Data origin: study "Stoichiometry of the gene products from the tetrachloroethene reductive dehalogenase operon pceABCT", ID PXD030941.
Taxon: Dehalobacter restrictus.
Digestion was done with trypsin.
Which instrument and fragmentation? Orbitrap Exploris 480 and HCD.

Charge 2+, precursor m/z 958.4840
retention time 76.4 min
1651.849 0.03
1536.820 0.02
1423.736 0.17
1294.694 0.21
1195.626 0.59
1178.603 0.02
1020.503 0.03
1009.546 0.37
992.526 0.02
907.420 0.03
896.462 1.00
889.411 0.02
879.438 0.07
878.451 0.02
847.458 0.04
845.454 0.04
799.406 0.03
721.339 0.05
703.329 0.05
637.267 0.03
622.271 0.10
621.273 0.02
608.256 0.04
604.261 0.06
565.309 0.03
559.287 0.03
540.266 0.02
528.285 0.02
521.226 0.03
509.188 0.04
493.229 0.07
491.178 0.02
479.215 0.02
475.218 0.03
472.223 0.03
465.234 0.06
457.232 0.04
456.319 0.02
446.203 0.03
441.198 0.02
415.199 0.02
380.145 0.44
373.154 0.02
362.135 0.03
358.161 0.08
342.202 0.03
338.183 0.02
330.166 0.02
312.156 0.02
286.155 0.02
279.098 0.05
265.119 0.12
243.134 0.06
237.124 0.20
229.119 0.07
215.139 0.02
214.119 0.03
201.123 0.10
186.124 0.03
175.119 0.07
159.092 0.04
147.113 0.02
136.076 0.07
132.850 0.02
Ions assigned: 175.119 = y1, 338.183 = y2, 565.309 = y4, 799.406 = y6, 896.462 = y7, 1009.546 = y8, 1195.626 = y9, 1294.694 = y10, 1423.736 = y11, 1536.820 = y12, 1651.849 = y13, 265.119 = b2, 380.145 = b3, 493.229 = b4, 622.271 = b5, 721.339 = b6, 907.420 = b7, 1020.503 = b8, 878.451 = y7-H2O, 879.438 = y7-NH3, 992.526 = y8-NH3, 1178.603 = y9-NH3, 362.135 = b3-H2O, 475.218 = b4-H2O, 604.261 = b5-H2O, 703.329 = b6-H2O, 889.411 = b7-H2O, 237.124 = a2, 465.234 = a4, 201.123 = int(DI-CO), 215.139 = int(IE-CO), 229.119 = int(DI), 243.134 = int(IE), 279.098 = int(YD), 286.155 = int(VW), 342.202 = int(IEV), 358.161 = int(DIE), 415.199 = int(EVW), 446.203 = int(PSFN), 457.232 = int(DIEV), 521.226 = int(YDIE), 528.285 = int(IEVW), 559.287 = int(PSFNL), 136.076 = imm Y, 159.092 = imm W
Proposed peptide: TYDIEVWLPSFNLYR
Chance of being right: 0.99
Molecular formula: C92H130N20O25 | Calculated mass: 1914.9516 Da | Error: +1.0 ppm | Intensity explained: 90% | Bonds covered: 11 of 14 | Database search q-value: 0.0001 | Organism: Dehalobacter restrictus | Measured neutral mass: 1914.953 Da | Order not shown by the fragments: T1-Y2, S10-F11, N12-L13